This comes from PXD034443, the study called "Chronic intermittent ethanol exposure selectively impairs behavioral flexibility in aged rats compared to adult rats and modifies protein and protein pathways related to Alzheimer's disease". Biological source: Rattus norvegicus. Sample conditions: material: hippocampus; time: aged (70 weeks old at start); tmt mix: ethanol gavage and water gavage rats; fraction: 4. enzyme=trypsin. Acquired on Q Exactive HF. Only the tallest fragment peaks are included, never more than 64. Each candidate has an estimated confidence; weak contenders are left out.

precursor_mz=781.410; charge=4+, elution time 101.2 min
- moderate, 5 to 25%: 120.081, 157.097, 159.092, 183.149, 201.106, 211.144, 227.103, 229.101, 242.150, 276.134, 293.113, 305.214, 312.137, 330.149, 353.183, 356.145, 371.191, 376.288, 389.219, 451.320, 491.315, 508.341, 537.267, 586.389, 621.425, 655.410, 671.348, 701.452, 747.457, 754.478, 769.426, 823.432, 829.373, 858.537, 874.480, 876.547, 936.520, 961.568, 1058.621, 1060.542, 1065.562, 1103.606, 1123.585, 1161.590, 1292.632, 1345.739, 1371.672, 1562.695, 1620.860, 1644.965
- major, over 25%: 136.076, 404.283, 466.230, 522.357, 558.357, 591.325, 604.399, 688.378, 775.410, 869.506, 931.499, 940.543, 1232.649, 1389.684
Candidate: (tmtpro)-VPGPVDAYEIQFIPMTEGVSPPFTAR
Confidence: very strong, 99%
Other contenders: none close
Modified residues: a TMTpro tag on the N-terminus
Cleavages seen: 19 of 25
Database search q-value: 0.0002
Observed mass: 3121.611 Da
Residues whose order the peaks leave open: P2-G3, Q11-F12, P22-R26
Peak annotations:
* 404.283 = b1
* 688.378 = y6
* 775.410 = y7
* 1389.684 = y13
* 940.543 = b7
* 558.357 = b3
* 466.230 = internal PGPVD
* 136.076 = imm(Y)
* 931.499 = y9
* 869.506 = b6
* 1232.649 = b9
* 591.325 = y5
* 120.081 = imm(F)
* 1103.606 = b8
* 1161.590 = y11
* 754.478 = b5
* 1060.542 = y10
* 1620.860 = b12
* 1371.672 = y13-H2O
* 293.113 = internal YE
* 1345.739 = b10
* 389.219 = internal IQF
* 183.149 = internal IP-CO
* 874.480 = y8
* 276.134 = internal QF
* 242.150 = internal IQ
* 211.144 = internal IP
* 229.101 = internal PM
* 201.106 = internal PM-CO
* 376.288 = a1
* 537.267 = internal PGPVDA
* 1292.632 = y12
* 330.149 = internal PMT
* 655.410 = b4
* 312.137 = internal PMT-H2O
* 671.348 = y6-NH3
* 371.191 = internal EIQ
* 157.097 = internal GV
* 305.214 = intact tag
* 353.183 = internal EIQ-H2O